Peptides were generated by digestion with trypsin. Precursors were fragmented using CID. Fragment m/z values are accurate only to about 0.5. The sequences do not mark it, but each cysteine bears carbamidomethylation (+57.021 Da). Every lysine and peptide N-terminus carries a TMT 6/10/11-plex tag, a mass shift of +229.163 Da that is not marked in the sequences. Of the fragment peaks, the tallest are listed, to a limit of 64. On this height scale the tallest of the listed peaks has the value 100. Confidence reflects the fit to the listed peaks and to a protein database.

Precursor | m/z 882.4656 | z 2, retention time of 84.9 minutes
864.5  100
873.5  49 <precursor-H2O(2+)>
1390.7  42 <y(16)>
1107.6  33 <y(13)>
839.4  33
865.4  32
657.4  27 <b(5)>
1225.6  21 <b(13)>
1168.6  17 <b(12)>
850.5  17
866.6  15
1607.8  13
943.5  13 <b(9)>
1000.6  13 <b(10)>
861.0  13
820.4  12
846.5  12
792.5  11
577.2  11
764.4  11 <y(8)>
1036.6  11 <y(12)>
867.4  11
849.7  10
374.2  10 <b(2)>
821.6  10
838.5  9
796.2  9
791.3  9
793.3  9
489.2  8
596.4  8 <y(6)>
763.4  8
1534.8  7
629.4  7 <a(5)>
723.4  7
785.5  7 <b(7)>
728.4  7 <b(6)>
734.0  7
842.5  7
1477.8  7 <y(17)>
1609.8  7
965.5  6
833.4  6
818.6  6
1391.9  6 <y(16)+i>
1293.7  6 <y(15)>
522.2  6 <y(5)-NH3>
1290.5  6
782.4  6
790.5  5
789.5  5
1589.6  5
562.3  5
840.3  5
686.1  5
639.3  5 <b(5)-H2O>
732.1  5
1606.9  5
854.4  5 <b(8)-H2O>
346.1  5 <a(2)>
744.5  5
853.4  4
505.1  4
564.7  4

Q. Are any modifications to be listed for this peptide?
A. No, nothing to report.

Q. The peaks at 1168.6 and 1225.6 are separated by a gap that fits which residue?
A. The residue matching the gap of 57.0 is glycine (G), residue mass 57.0.

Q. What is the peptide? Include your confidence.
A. GSPGEAGSAGPAGPPGLR
Assignment confidence: confident, 99%

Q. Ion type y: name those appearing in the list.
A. y6, y8, y12, y13, y15, y16 and y17.